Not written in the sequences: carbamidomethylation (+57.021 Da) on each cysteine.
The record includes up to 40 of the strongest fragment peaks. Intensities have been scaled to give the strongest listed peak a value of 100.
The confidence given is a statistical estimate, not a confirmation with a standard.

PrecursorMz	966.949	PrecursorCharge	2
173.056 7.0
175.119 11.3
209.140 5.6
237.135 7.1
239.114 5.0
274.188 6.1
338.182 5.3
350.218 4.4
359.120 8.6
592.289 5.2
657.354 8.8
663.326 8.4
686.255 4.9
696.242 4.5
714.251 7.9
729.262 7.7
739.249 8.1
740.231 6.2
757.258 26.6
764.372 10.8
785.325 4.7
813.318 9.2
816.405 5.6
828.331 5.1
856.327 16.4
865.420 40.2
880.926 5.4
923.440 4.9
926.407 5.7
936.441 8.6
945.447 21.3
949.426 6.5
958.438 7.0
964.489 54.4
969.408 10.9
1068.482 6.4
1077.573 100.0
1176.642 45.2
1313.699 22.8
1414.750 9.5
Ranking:
* (+43.01)-EEGCTHVIVTTACGSLR - very strong, 99%
Mods: carbamylation on the N-terminus; Monoisotopic mass: 1931.8829 Da; From protein: S-methyl-5'-thioadenosine phosphorylase (MTAP, Q13126); Taxon: Homo sapiens; Residues whose order the peaks leave open: C13-L16
Identified fragments:
b1+	173.056
y1+	175.119
internal HV-CO	209.140
internal HV	237.135
internal TH	239.114
internal THV	338.182
internal HVI	350.218
b3+	359.120
y5+	592.289
y12++	657.354
y6+	663.326
a6+	729.262
b6-H2O+	739.249
b6+	757.258
y7+	764.372
y15++	816.405
a7+	828.331
b7+	856.327
y8+	865.420
y16++	880.926
parent-NH3++	958.438
y9+	964.489
b8+	969.408
b9+	1068.482
y10+	1077.573
y11+	1176.642
y12+	1313.699
y13+	1414.750

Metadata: Derived from Homo sapiens. The protein sample was treated with trypsin for digestion. Spectra were acquired by HCD fragmentation.